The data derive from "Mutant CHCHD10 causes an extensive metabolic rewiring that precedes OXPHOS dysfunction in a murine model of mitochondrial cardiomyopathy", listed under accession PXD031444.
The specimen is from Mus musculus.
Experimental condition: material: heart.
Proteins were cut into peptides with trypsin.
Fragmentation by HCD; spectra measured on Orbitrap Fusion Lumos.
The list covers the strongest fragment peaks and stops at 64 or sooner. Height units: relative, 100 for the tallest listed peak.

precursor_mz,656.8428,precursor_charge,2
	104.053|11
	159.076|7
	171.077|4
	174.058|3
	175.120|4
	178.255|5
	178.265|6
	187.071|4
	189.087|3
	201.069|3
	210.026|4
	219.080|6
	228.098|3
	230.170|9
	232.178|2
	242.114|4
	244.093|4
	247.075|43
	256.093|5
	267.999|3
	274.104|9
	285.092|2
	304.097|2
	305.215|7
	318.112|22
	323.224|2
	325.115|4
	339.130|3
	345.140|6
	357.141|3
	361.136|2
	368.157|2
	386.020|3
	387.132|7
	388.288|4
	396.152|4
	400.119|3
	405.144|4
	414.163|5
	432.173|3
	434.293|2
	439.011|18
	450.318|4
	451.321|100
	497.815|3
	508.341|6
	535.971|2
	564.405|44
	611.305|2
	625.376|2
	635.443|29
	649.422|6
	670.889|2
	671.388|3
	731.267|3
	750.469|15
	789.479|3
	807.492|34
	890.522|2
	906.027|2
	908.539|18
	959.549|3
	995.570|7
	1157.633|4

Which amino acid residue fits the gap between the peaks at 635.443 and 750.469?
The observed gap, 115.026, agrees with the residue mass of aspartate (D), 115.027.

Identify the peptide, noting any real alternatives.
MDASTGDAIK[+304.2071]
Match confidence: very high, 99%

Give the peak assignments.
y1 at 451.321; y2 at 564.405; y3 at 635.443; y4 at 750.469; y5 at 807.492; y6 at 908.539; y7 at 995.570; b2 at 247.075; b3 at 318.112; b4 at 405.144; y1-17 at 434.293; y5-18 at 789.479; y6-18 at 890.522; b4-18 at 387.132; b8-18 at 731.267; a2 at 219.080; AS internal at 159.076; ST-18 internal at 171.077; DA internal at 187.071; ST internal at 189.087; GDA internal at 244.093; DAS-18 internal at 256.093; DAS internal at 274.104; TGDA internal at 345.140; STGD internal at 361.136; imm M at 104.053; tag ion at 305.215